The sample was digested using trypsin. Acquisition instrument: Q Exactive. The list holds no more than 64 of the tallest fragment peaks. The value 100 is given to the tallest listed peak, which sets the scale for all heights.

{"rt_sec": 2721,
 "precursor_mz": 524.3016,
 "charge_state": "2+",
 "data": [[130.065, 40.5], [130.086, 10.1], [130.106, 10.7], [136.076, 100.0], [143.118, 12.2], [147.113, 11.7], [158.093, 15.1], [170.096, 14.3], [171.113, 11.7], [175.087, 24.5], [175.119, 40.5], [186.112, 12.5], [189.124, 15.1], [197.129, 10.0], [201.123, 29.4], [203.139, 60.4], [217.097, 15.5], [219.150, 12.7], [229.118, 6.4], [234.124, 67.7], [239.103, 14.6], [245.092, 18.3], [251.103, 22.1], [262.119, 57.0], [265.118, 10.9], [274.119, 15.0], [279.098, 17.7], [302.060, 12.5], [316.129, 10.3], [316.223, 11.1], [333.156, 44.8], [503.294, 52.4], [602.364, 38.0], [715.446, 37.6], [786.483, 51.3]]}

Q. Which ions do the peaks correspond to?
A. 234.124 a2 | 262.119 b2 | 503.294 y5 | 786.483 y8 | 333.156 b3 | 175.119 y1 | 602.364 y6 | 715.446 y7 | 245.092 b2-NH3 | 158.093 y1-NH3 | 143.118 int GL-CO | 171.113 int GL | 316.129 b3-NH3

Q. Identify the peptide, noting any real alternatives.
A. NFALVGLGTR
Match probability: 0.99
Next best: -

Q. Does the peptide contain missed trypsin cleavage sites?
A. No missed sites.

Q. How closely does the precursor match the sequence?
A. The mass error is +1.3 ppm, as the calculated m/z is 524.3009.